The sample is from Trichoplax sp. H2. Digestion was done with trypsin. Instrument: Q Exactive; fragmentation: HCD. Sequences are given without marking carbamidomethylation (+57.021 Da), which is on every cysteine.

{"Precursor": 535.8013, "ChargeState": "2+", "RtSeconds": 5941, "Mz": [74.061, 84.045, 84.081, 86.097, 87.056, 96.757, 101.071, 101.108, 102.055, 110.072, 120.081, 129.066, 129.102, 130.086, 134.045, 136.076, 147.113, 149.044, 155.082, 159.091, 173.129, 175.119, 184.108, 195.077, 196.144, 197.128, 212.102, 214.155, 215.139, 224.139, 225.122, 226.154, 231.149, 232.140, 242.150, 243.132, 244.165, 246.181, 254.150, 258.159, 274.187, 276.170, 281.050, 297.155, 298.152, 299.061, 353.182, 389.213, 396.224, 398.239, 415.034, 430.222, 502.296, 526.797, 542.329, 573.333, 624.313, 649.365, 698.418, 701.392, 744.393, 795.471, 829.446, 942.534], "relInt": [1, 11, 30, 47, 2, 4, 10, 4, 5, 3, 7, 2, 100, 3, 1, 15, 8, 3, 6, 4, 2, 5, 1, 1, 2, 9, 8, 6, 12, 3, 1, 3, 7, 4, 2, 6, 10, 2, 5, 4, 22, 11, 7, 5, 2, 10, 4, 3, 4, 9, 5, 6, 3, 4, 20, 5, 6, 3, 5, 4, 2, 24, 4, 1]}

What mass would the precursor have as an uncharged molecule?
The neutral mass is 1069.588 Da, from (m/z − 1.00728) × 2.

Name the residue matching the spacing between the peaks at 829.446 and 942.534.
Taking the difference yields 113.088, in agreement with leucine or isoleucine (L/I), residue mass 113.084.

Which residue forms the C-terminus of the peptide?
Arginine [R].

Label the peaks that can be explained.
175.12	y1 +R
274.19	y2 +V
389.21	y3 +D
502.30	y4 +I
573.33	y5 +A
701.39	y6 +Q
829.45	y7 +Q
942.53	y8 +L
242.15	b2 +QL
224.14	b2-H2O
225.12	b2-NH3
353.18	b3-NH3
101.07	a1
214.16	a2
526.80	p-H2O²⁺
84.05	imm(Q-NH3)
86.10	imm(L/I)

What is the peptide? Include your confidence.
1. QLQQAIDVR [0.99]

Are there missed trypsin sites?
No, none.

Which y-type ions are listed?
y1, y2, y3, y4, y5, y6, y7 and y8.